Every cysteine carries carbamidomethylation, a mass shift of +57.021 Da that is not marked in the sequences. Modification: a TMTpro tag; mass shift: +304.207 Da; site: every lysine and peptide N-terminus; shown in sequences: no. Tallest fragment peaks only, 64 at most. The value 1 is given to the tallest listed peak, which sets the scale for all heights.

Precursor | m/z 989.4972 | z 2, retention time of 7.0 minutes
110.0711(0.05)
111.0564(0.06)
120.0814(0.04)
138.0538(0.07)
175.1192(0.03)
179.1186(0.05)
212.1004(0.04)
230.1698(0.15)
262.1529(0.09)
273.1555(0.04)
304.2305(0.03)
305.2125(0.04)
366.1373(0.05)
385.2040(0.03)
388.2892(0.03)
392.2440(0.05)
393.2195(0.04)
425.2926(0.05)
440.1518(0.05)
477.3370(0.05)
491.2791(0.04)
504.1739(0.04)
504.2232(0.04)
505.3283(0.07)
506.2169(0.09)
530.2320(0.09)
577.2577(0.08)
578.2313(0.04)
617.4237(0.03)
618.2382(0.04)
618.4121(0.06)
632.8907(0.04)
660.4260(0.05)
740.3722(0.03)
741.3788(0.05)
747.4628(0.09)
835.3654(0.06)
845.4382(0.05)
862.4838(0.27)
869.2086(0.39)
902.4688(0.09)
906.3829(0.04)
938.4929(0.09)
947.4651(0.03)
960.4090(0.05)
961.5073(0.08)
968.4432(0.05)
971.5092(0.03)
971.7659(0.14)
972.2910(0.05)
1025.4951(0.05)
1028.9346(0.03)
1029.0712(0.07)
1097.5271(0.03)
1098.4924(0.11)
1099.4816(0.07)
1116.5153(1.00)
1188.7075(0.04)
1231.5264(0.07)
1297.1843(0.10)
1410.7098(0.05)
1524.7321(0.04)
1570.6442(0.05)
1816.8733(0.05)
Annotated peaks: 175.12 [y1 +R], 506.22 [y5], 835.37 [y8 +ISE], 1116.52 [y11 +PPS], 1231.53 [y12 +D], 392.24 [b1 +S], 505.33 [b2 +I], 618.41 [b3 +L], 747.46 [b4 +E], 862.48 [b5 +D], 618.24 [y6-NH3], 1098.49 [y11-H2O], 1099.48 [y11-NH3], 477.34 [a2], 305.21 [cleaved tag]
Best hit: SILEDPPSISEGCGGR (prob. 99%)
Mass error: +0.0 ppm; Matched intensity: 41%; Bond coverage: 8 of 15; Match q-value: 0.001; Protein match: Integrator complex subunit 13 (INTS13, Q9NVM9); Residues: 394-409; Species: Homo sapiens; Precursor neutral mass: 1976.980 Da; Residues the ladder does not order: P6-S8, I9-E11, G12-G15

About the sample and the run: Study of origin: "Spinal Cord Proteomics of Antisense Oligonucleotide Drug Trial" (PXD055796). The sample was sourced from Homo sapiens. Recorded for this sample: run type: fraction series; material: spinal cord tissue; extract: high-pH reversed-phase peptide fraction; fraction: 56. The proteins underwent trypsin digestion. How were the spectra acquired? On Orbitrap Astral, using HCD.